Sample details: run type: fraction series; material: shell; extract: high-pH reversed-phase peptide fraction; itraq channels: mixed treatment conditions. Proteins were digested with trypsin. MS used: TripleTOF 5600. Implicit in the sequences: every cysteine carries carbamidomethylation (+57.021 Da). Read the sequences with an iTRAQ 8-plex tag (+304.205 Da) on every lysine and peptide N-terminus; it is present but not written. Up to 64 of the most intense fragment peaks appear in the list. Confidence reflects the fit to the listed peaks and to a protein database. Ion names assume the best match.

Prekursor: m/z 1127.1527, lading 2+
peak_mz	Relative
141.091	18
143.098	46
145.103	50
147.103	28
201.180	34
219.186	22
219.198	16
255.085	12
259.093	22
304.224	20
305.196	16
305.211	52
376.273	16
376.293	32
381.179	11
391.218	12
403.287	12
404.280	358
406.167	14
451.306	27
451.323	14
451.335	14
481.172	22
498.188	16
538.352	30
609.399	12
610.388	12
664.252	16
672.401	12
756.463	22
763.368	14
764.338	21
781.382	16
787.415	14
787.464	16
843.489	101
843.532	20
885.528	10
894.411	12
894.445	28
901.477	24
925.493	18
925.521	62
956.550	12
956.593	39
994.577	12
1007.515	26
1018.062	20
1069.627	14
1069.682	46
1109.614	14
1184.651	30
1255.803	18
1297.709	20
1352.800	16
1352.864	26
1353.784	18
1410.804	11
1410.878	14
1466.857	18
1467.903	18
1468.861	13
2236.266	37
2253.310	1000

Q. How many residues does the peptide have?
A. Residues: 16.

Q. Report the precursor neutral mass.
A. The m/z less the proton mass (1.00728), all multiplied by 2, is 2252.291 Da.

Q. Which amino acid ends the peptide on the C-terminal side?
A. K = lysine.

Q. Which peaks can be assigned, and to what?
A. 451.323 y1 +K, 538.352 y2 +S, 609.399 y3 +A, 756.463 y4 +F, 843.489 y5 +S, 1352.800 y10, 1466.857 y11 +N, 925.493 y15(2+), 404.280 b1 +V, 672.401 b4 +PGN, 787.415 b5 +D, 901.477 b6 +N, 1297.709 b10, 1410.804 b11 +I, 376.293 a1, 305.211 intact tag

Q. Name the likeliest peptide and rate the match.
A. VPGNDNPSVLISFASK
Assignment confidence: near certain, 99%

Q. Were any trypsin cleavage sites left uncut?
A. There are none.